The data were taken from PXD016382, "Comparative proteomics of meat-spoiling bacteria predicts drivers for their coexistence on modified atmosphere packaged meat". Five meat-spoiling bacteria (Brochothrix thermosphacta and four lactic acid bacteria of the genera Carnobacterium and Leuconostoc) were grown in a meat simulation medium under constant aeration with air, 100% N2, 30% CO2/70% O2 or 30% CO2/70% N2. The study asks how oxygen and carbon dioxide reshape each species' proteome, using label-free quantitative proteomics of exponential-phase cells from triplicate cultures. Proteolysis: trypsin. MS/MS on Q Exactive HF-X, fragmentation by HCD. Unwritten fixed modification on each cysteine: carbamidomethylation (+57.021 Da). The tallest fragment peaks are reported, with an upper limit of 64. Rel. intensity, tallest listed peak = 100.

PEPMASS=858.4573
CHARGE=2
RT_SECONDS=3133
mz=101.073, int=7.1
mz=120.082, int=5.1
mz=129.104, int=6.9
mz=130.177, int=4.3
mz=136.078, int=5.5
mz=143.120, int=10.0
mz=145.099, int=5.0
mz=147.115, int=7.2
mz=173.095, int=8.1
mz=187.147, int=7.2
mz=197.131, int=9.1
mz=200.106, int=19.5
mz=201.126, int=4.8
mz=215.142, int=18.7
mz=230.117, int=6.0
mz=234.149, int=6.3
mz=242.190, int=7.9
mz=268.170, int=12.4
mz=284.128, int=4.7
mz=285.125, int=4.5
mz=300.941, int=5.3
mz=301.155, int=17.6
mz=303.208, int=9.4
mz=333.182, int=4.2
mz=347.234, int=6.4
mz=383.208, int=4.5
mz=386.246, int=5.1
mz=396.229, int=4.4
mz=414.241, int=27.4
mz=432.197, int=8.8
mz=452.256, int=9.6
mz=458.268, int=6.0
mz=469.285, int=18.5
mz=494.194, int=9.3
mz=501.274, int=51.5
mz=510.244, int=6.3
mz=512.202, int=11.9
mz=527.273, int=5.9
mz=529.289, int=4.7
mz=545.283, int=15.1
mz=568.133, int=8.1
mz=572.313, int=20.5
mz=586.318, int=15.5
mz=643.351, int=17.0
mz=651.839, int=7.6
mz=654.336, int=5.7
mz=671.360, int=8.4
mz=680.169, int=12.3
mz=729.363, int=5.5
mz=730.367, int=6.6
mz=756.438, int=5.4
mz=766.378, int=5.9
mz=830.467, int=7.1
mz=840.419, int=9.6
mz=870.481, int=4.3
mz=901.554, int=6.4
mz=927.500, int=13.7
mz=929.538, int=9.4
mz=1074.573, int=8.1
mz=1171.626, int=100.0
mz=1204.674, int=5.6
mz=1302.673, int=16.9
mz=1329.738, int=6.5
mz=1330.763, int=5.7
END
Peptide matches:
- LTAQMPFGNIAAPAGEK (firm, 99%)
Modifications: none | Calculated monoisotopic mass: 1714.8712 Da | Precursor error: +16.8 ppm | Bond coverage: 12 of 16 | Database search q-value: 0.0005 | Observed mass: 1714.900 Da
Assigned peaks: 1171.626 -> y12, 501.274 -> y5, 414.241 -> b4, 572.313 -> y6, 200.106 -> internal AQ, 215.142 -> b2, 301.155 -> internal TAQ, 643.351 -> y7, 1302.673 -> y13, 586.318 -> y12²⁺, 545.283 -> b5, 927.500 -> y10, 268.170 -> b3-H2O, 197.131 -> b2-H2O, 432.197 -> internal TAQM, 173.095 -> internal TA, 1074.573 -> y11, 651.839 -> y13²⁺, 187.147 -> a2, 147.115 -> y1, 101.073 -> imm. Q, 129.104 -> y1-H2O, 527.273 -> b5-H2O, 756.438 -> y8, 386.246 -> a4, 120.082 -> imm. F, 145.099 -> internal TA-CO, 529.289 -> internal PFGNI, 396.229 -> b4-H2O, 870.481 -> y9, 333.182 -> y3